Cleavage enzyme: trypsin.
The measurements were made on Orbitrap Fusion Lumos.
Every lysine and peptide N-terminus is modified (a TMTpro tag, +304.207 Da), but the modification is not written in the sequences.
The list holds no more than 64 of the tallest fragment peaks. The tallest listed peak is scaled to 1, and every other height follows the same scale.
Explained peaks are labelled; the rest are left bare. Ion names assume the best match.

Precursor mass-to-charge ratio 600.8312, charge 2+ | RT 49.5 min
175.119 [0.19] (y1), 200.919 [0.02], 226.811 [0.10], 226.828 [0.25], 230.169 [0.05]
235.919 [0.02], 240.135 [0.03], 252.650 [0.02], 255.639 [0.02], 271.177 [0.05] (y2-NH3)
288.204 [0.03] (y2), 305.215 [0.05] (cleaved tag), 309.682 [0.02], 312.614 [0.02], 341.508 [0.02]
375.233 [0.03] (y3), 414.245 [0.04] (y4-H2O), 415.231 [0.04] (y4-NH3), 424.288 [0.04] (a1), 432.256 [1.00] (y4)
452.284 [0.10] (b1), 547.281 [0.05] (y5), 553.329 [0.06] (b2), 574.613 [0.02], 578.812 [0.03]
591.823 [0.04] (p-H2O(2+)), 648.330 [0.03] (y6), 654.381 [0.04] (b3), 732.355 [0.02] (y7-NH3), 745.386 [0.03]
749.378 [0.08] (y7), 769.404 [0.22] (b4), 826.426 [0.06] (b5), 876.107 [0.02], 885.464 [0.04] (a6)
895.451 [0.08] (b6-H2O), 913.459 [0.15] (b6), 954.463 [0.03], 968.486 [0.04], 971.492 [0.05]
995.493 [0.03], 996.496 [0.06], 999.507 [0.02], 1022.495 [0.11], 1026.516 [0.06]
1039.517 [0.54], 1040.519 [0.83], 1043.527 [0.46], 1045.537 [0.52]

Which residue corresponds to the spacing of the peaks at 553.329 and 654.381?
A residue mass of 101.048, that of threonine (T), matches the observed gap of 101.052.

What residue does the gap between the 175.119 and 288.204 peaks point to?
The difference is 113.085, which corresponds to leucine or isoleucine (L/I), residue mass 113.084.

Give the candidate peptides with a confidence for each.
FTTDGSIR
Confidence in the match: 99%